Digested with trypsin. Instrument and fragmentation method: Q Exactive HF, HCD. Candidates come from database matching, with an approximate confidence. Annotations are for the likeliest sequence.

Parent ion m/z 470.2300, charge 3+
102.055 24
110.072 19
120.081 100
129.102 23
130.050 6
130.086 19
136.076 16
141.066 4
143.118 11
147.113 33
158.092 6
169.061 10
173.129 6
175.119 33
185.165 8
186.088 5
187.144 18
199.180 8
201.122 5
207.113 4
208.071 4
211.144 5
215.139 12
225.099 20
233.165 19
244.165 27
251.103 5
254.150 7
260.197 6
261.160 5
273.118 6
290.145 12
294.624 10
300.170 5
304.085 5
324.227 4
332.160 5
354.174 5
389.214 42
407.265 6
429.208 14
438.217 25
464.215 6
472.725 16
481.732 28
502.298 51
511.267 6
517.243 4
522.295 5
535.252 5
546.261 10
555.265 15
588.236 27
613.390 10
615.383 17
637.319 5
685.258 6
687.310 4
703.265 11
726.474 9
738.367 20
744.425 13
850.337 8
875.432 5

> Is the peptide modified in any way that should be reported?
No, none to report.

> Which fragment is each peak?
147.113 -> y1+ | 260.197 -> y2+ | 407.265 -> y3+ | 522.295 -> y4+ | 637.319 -> y5+ | 738.367 -> y6+ | 875.432 -> y7+ | 438.217 -> y7++ | 481.732 -> y8++ | 555.265 -> y9++ | 129.102 -> y1-H2O+ | 130.086 -> y1-NH3+ | 472.725 -> y8-H2O++ | 546.261 -> y9-H2O++ | 169.061 -> b2-H2O+ | 429.208 -> b4-H2O+ | 102.055 -> a1+ | 225.099 -> internal SH | 233.165 -> internal LF-CO | 261.160 -> internal LF | 110.072 -> imm. H | 120.081 -> imm. F

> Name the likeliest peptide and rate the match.
EGLFSHTDDFIK
How sure: near certain
Probably mixed in: YSVNAEELLVDR (3+, m/z 469.91): 175.119 -> y1+ | 251.103 -> b2+ | 290.145 -> y2+ | 389.214 -> y3+ | 464.215 -> b4+ | 502.298 -> y4+ | 535.252 -> b5+ | 615.383 -> y5+ | 744.425 -> y6+